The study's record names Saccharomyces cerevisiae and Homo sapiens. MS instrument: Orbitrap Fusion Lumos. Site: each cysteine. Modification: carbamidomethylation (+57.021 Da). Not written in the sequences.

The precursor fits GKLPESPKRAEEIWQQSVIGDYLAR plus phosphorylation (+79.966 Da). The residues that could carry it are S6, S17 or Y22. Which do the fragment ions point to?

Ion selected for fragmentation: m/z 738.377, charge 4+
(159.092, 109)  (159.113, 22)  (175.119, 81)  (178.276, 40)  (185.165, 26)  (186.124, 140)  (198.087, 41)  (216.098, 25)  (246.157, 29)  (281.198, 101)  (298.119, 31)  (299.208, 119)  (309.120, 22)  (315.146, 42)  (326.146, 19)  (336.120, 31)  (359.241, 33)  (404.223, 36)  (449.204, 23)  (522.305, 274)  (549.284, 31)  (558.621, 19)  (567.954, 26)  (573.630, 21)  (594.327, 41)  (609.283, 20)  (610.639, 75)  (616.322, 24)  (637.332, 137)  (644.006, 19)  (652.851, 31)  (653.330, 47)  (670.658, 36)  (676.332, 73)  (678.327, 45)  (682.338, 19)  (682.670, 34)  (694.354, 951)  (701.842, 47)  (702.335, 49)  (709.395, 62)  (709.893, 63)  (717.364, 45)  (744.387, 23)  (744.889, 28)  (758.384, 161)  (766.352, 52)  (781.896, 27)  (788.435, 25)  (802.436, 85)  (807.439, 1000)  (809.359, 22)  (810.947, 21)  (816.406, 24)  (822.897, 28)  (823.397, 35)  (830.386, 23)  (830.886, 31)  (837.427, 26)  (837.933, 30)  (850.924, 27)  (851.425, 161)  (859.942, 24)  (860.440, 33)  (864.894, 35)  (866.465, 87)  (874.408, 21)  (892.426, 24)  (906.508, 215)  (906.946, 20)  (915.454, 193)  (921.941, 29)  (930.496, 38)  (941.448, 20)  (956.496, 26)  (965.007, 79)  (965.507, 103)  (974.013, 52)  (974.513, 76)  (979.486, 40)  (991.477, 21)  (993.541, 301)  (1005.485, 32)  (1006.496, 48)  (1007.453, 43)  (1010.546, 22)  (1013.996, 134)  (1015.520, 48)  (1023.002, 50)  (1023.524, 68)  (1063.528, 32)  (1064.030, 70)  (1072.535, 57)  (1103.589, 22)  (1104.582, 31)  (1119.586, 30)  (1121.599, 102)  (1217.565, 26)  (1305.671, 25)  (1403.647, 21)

Supporting ion data: b13^2+ at 758.384, b15^2+ at 915.454 and y9 at 993.541. Fit: S6, not S17. When tested against y6 at 694.354, y7 at 807.439 and y9 at 993.541, the placement at S6 holds and the placement at Y22 does not. The site of modification is S6; the peptide is GKLPES[Phospho]PKRAEEIWQQSVIGDYLAR.

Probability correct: 0.99
Marked peaks: immonium W (159.092), y1 (175.119), b2 (186.124), internal-QS-H2O (198.087), internal-QS (216.098), y2 (246.157), b3-H2O (281.198), b3 (299.208), internal-WQ (315.146), internal-GDY (336.120), y3 (359.241), y7^2+ (404.223), internal-IGDY (449.204), y4 (522.305), b14^3+ (567.954), b6-H3PO4 (594.327), b15^3+ (610.639), y11-H2O^2+ (616.322), y5 (637.332), b12-H3PO4^2+ (652.851), b16^3+ (653.330), b17^3+ (682.338), b17^3+ isotope (682.670), y6 (694.354), b12^2+ (701.842), b12^2+ isotope (702.335), b13-H3PO4^2+ (709.395), b13-H3PO4^2+ isotope (709.893), b13^2+ (758.384), b14-H3PO4^2+ (802.436), y7 (807.439), b14^2+ (851.425), b15-H3PO4^2+ (866.465), y8 (906.508), b15-NH3^2+ (906.946), b15^2+ (915.454), b16-H3PO4^2+ (930.496), b17-H3PO4^2+ (974.013), b17-H3PO4^2+ isotope (974.513), b16^2+ (979.486), y9 (993.541), b17-H2O^2+ (1013.996), b17^2+ (1023.002), b18-H2O^2+ (1063.528), b18-NH3^2+ (1064.030), b18^2+ (1072.535), y10-H2O (1103.589), y10-NH3 (1104.582), y10 (1121.599)